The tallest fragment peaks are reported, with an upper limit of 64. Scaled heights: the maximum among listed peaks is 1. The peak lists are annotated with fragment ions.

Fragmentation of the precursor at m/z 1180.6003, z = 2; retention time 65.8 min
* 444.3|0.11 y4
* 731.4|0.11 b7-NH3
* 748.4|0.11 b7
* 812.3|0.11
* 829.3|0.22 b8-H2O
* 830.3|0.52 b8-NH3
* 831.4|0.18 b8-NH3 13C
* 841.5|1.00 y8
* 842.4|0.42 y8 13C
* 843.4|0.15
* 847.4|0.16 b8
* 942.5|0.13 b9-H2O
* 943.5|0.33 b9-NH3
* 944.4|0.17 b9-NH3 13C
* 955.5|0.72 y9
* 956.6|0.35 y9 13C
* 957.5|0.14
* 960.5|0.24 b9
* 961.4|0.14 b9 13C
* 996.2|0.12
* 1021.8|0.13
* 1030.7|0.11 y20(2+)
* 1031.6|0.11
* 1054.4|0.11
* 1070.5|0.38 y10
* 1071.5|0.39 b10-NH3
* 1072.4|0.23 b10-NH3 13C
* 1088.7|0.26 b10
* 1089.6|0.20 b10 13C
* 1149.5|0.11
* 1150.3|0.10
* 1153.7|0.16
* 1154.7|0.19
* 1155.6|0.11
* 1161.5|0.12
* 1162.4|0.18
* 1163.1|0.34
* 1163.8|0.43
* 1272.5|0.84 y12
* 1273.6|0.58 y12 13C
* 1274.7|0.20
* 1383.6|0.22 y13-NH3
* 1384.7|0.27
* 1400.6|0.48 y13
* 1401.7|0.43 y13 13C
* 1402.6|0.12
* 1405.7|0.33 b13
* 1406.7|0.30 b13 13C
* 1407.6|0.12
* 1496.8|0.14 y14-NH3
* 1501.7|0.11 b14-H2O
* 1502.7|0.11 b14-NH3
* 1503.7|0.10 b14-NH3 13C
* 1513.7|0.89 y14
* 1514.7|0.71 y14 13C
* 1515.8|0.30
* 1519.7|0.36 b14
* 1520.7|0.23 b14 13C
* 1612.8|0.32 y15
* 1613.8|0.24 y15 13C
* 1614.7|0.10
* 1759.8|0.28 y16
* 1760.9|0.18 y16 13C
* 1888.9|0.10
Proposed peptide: WNATGAFVLQTTDNPNADIIAK [99%]
Theoretical neutral mass: 2359.1808 Da
Precursor error: +2.2 ppm
Backbone bonds with an ion: 10 of 21
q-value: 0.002
Neutral mass: 2359.186 Da
Specificity: one end was not made by the enzyme
Order not shown by the fragments: W1-N2, A3-A6, P15-D18, I19-K22

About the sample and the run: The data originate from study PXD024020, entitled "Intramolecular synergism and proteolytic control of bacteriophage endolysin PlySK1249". The study's record names Streptococcus agalactiae FSL S3-026 and Streptococcus dysgalactiae subsp. equisimilis SK1249. Enzymatic digestion was performed using trypsin. Fragments were measured at unit resolution, so match them within 0.5 m/z.